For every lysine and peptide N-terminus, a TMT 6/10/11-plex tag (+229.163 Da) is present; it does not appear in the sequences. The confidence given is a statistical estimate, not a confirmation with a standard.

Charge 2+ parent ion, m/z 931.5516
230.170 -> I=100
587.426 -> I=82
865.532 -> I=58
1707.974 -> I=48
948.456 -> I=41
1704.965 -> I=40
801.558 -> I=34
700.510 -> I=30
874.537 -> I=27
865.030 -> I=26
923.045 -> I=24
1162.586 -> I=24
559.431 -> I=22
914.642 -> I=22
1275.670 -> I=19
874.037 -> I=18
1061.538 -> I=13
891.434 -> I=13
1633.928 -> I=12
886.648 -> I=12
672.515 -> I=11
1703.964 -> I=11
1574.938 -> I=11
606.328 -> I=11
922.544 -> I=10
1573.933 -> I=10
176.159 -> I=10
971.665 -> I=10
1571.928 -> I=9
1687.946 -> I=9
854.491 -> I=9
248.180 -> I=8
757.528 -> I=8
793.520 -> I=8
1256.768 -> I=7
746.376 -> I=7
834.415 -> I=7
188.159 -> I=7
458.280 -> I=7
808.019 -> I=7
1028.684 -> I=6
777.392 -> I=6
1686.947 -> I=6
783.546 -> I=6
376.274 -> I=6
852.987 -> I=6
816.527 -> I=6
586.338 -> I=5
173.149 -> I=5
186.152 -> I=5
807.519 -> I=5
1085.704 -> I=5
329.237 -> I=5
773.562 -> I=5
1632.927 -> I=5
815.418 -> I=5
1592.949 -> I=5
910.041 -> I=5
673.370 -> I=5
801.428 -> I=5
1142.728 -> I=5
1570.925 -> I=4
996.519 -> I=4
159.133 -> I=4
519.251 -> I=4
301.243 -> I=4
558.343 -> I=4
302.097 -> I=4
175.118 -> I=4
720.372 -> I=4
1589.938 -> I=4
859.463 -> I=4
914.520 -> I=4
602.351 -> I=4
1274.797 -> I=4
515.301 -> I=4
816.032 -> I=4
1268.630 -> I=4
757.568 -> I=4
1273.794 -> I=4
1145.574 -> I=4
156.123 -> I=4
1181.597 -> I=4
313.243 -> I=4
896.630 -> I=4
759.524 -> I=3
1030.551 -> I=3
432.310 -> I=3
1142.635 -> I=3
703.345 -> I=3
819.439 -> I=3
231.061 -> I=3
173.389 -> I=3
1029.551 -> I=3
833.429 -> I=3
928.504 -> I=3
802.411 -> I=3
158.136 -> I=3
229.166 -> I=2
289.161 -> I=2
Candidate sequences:
1. KITIGGGGNKDD: 0.99
Modified residues: only the fixed ones | Theoretical neutral mass: 1861.0878 Da | Mass error: +0.5 ppm | Matched intensity: 51% | Bonds covered: 11 of 11 | Protein: Endoplasmic reticulum transmembrane protein (Dmel\CG13887, Q9W0M4) | Location: 217-228
Assigned peaks:
y(3)+: 606.328
y(4)+: 720.372
y(5)+: 777.392
y(6)+: 834.415
y(7)+: 891.434
y(8)+: 948.456
y(9)+: 1061.538
y(10)+: 1162.586
y(11)+: 1275.670
b(1)+: 587.426
b(2)+: 700.510
b(3)+: 801.558
b(4)+: 914.642
b(5)+: 971.665
b(6)+: 1028.684
b(7)+: 1085.704
b(8)+: 1142.728
b(9)+: 1256.768
b(10)++: 807.519
b(11)++: 865.030
y(2)-H2O+: 231.061
y(4)-NH3+: 703.345
b(3)-H2O+: 783.546
b(4)-H2O+: 896.630
a(1)+: 559.431
a(2)+: 672.515
a(3)+: 773.562
a(4)+: 886.648
prec-H2O++: 922.544
cleaved tag: 230.170
b(10)++ iso1: 808.019

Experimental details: The specimen is from Drosophila melanogaster. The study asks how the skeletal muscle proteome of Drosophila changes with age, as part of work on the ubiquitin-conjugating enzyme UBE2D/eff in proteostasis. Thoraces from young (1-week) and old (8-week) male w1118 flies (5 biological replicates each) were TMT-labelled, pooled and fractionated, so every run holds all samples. Conditions of this sample: run type: fraction series; strain: w1118; material: thorax (skeletal muscle), male; mixed conditions: age 1 week and 8 weeks; fraction: 3. The protein sample was treated with trypsin for digestion. Fragmentation was carried out by HCD, with Orbitrap Fusion as the instrument.